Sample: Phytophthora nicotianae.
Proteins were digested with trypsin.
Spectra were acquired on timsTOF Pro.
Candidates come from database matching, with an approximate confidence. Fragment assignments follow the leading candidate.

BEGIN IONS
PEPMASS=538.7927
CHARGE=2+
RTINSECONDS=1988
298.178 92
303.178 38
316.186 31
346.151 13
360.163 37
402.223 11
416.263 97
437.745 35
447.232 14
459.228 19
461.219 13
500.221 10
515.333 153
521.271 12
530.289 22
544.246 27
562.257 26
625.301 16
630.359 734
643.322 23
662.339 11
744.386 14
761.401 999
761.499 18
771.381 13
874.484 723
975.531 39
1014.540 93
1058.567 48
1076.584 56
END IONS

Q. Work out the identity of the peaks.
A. 303.178: y3 +AGR, 416.263: y4 +I, 515.333: y5 +V, 630.359: y6 +D, 761.401: y7 +M, 874.484: y8 +L, 437.745: y8²⁺, 975.531: y9 +T, 316.186: b3 +TTL, 447.232: b4 +M, 562.257: b5 +D, 298.178: b3-H2O, 544.246: b5-H2O, 643.322: b6-H2O, 1076.584: prec, 360.163: int(LMD), 459.228: int(LMDV)

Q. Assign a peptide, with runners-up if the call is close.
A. TTLMDVIAGR - 0.99

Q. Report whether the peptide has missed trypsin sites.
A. None present.

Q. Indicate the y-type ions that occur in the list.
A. y3, y4, y5, y6, y7, y8 and y9.

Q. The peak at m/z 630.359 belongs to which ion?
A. The identity of the m/z 630.359 peak is y6: the last 6 residues (DVIAGR), charge 1+.